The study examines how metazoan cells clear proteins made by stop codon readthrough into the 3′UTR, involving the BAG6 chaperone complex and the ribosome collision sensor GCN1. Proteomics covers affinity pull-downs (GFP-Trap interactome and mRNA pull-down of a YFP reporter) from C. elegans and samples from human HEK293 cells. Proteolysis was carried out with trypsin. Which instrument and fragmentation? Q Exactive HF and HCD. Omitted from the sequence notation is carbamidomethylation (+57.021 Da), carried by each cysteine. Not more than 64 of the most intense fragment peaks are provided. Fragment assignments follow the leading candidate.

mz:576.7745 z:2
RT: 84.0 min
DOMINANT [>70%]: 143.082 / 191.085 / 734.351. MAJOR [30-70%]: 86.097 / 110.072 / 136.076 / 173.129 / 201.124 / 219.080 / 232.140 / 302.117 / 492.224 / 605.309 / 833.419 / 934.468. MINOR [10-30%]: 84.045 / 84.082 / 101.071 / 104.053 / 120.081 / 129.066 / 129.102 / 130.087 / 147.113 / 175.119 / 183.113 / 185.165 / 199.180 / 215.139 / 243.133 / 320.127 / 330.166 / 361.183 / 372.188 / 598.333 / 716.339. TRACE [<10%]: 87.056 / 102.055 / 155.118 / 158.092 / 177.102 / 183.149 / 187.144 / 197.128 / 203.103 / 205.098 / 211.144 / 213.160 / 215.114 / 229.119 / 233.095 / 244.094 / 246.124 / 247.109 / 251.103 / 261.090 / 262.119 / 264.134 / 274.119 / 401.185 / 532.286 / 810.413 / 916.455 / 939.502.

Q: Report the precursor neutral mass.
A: The m/z less the proton mass (1.00728), all multiplied by 2, is 1151.534 Da.

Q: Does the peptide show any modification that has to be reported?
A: No.

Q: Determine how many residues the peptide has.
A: A total of 10 residues.

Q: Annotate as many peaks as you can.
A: 175.119 = y1 +R | 232.140 = y2 +G | 361.183 = y3 +E | 492.224 = y4 +M | 605.309 = y5 +I | 734.351 = y6 +E | 833.419 = y7 +V | 934.468 = y8 +T | 219.080 = b2 +SM | 320.127 = b3 +T | 158.092 = y1-NH3 | 215.114 = y2-NH3 | 716.339 = y6-H2O | 916.455 = y8-H2O | 302.117 = b3-H2O | 401.185 = b4-H2O | 191.085 = a2 | 173.129 = int. TV-CO | 183.113 = int. TV-H2O | 201.124 = int. TV | 215.139 = int. EI-CO | 229.119 = int. VE | 233.095 = int. MT | 243.133 = int. EI | 261.090 = int. ME | 330.166 = int. TVE | 84.045 = imm. E-H2O | 86.097 = imm. L/I | 102.055 = imm. E | 104.053 = imm. M

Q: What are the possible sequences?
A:
- SMTVEIMEGR	0.99